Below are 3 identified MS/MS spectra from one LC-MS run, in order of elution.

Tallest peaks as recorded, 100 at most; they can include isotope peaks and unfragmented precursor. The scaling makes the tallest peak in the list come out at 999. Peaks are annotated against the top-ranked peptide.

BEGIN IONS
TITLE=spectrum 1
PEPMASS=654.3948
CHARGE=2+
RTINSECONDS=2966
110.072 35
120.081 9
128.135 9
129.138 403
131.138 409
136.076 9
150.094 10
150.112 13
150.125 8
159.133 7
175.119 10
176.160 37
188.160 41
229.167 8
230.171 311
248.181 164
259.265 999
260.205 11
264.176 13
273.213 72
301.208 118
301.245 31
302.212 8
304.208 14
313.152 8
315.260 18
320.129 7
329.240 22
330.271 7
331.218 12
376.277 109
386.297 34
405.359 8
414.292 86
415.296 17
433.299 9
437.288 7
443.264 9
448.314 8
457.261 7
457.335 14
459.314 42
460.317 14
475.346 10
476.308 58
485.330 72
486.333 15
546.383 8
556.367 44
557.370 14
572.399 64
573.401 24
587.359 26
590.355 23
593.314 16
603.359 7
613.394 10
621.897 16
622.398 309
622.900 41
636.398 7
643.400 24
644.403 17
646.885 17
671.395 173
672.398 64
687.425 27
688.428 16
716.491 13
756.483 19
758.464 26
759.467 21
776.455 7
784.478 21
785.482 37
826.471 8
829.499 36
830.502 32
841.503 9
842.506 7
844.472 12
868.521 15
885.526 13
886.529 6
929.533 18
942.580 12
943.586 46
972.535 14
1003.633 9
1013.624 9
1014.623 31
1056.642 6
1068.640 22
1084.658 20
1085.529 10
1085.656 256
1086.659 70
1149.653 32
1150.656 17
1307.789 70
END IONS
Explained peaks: 376.277 [y1 +K[+229.1629]]; 636.398 [y3 +LM[+15.9949]]; 301.208 [b1 +[+229.1629]-A]; 414.292 [b2 +L]; 485.330 [b3 +A]; 556.367 [b4 +A]; 671.395 [b5 +D]; 784.478 [b6 +L]; 459.314 [y2-CH4SO]; 572.399 [y3-CH4SO]; 687.425 [y4-CH4SO]; 758.464 [y5-CH4SO]; 829.499 [y6-CH4SO]; 942.580 [y7-CH4SO]; 273.213 [a1]; 386.297 [a2]; 457.335 [a3]; 643.400 [a5]; 756.483 [a6]; 621.897 [prec-CH4SO 2+]; 230.171 [cleaved tag]; 128.135 [reporter]; 129.138 [reporter]; 131.138 [reporter]; 302.212 [b1 isotope]; 415.296 [b2 isotope]; 460.317 [y2-CH4SO isotope]; 486.333 [b3 isotope]; 557.370 [b4 isotope]; 573.401 [y3-CH4SO isotope]; 622.398 [prec-CH4SO 2+ isotope]; 622.900 [prec-CH4SO 2+ 2nd isotope]; 644.403 [a5 isotope]; 672.398 [b5 isotope]; 688.428 [y4-CH4SO isotope]; 759.467 [y5-CH4SO isotope]; 785.482 [b6 isotope]; 830.502 [y6-CH4SO isotope]; 943.586 [y7-CH4SO isotope]
Top hit: [+229.1629]-ALAADLM[+15.9949]K[+229.1629] isolated at M+1
Assignment confidence: 99%
Other candidates: -
Elemental formula: C52[13C]8H105N11[15N]2O16S
Backbone bonds with an ion: 7 of 7
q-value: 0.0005
Taxon: Bacillus subtilis

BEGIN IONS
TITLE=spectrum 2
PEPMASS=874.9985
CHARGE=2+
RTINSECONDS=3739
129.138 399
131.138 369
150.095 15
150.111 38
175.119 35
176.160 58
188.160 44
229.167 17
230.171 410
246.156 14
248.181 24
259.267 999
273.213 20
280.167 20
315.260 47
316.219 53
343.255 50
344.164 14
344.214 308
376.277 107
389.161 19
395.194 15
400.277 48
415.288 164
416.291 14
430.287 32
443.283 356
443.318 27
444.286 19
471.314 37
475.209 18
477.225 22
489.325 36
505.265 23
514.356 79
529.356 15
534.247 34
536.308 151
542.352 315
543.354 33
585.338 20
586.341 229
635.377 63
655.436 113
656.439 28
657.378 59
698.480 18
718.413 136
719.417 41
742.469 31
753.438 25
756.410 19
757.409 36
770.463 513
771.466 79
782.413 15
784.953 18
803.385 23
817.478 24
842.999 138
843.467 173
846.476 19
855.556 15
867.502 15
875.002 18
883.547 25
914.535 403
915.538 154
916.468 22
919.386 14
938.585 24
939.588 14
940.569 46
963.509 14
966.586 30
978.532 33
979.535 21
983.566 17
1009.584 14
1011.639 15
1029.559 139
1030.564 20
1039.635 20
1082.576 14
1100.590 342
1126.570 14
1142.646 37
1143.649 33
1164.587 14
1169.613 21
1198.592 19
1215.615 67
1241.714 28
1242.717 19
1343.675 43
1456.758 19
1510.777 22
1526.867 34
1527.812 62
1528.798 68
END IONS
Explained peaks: 376.277 [y1 +K[+229.1629]]; 536.308 [y2 +C[+57.0215]]; 635.377 [y3 +V]; 782.413 [y4 +M[+15.9949]]; 978.532 [y6 +PV]; 344.214 [b1 +[+229.1629]-N]; 443.283 [b2 +V]; 542.352 [b3 +V]; 655.436 [b4 +I]; 770.463 [b5 +D]; 966.586 [b7 +PV]; 718.413 [y4-CH4SO]; 817.478 [y5-CH4SO]; 914.535 [y6-CH4SO]; 1029.559 [y7-CH4SO]; 1142.646 [y8-CH4SO]; 1241.714 [y9-CH4SO]; 753.438 [b5-NH3]; 316.219 [a1]; 415.288 [a2]; 514.356 [a3]; 742.469 [a5]; 938.585 [a7]; 344.164 [PVM[+15.9949] internal]; 230.171 [cleaved tag]; 129.138 [reporter]; 131.138 [reporter]; 416.291 [a2 isotope]; 444.286 [b2 isotope]; 543.354 [b3 isotope]; 656.439 [b4 isotope]; 719.417 [y4-CH4SO isotope]; 771.466 [b5 isotope]; 915.538 [y6-CH4SO isotope]; 939.588 [a7 isotope]; 979.535 [y6 isotope]; 1030.564 [y7-CH4SO isotope]; 1143.649 [y8-CH4SO isotope]; 1242.717 [y9-CH4SO isotope]
Top hit: [+229.1629]-NVVIDPVM[+15.9949]VC[+57.0215]K[+229.1629] isolated at M+1
Assignment confidence: 99%
Other candidates: -
Elemental formula: C71[13C]8H136N16[15N]2O21S2
Backbone bonds with an ion: 9 of 10
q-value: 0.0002
Taxon: Bacillus subtilis

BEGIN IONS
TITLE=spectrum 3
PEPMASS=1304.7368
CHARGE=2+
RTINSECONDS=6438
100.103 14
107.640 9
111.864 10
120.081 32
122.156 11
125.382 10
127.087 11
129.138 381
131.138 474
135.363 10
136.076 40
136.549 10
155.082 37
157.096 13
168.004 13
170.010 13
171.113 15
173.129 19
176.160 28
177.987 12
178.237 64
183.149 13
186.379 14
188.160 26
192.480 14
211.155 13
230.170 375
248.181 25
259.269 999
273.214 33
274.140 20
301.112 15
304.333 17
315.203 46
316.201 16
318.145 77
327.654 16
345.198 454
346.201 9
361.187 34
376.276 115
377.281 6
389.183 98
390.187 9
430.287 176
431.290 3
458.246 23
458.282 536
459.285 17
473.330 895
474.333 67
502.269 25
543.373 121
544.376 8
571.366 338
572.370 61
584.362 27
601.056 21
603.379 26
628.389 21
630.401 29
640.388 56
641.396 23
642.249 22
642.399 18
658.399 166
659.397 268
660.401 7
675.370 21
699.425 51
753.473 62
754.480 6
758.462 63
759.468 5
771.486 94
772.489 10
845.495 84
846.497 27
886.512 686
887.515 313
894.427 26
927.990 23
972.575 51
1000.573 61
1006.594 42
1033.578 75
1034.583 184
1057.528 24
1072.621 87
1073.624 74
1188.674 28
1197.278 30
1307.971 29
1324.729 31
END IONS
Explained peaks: 376.276 [y1 +K[+229.1629]]; 473.330 [y2 +P]; 659.397 [y4 +GE]; 758.462 [y5 +V]; 845.495 [y6 +S]; 1072.621 [y9 +GGL]; 345.198 [b1 +[+229.1629]-D]; 458.282 [b2 +L]; 571.366 [b3 +I]; 658.399 [b4 +S]; 771.486 [b5 +L]; 886.512 [b6 +D]; 1033.578 [b7 +F]; 584.362 [y3-H2O]; 640.388 [b4-H2O]; 753.473 [b5-H2O]; 430.287 [a2]; 543.373 [a3]; 630.401 [a4]; 127.087 [PG-CO internal]; 155.082 [PG internal]; 157.096 [VG internal]; 171.113 [IG internal]; 318.145 [PGY internal]; 389.183 [PGYA internal]; 502.269 [PGYAI internal]; 120.081 [imm F]; 136.076 [imm Y]; 230.170 [cleaved tag]; 129.138 [reporter]; 131.138 [reporter]; 346.201 [b1 isotope]; 377.281 [y1 isotope]; 390.187 [PGYA internal isotope]; 431.290 [a2 isotope]; 459.285 [b2 isotope]; 474.333 [y2 isotope]; 544.376 [a3 isotope]; 572.370 [b3 isotope]; 641.396 [b4-H2O isotope]; 642.399 [b4-H2O 2nd isotope]; 660.401 [y4 isotope]; 754.480 [b5-H2O isotope]; 759.468 [y5 isotope]; 772.489 [b5 isotope]; 846.497 [y6 isotope]; 887.515 [b6 isotope]; 1034.583 [b7 isotope]; 1073.624 [y9 isotope]
Top hit: [+229.1629]-DLISLDFPGYAIGGLSVGEPK[+229.1629] isolated at M+2
Assignment confidence: 99%
Other candidates: -
Elemental formula: C115[13C]8H194N24[15N]2O35
Backbone bonds with an ion: 13 of 20
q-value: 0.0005
Taxon: Bacillus subtilis

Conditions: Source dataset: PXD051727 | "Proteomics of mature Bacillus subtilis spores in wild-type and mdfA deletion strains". The origin of the sample is Bacillus subtilis PY79. Sample conditions: strain: PY79; material: mature spores; extract: high pH reversed-phase peptide fraction; fraction: 5. Proteins were digested with trypsin. The mass spectrometer was Orbitrap Fusion.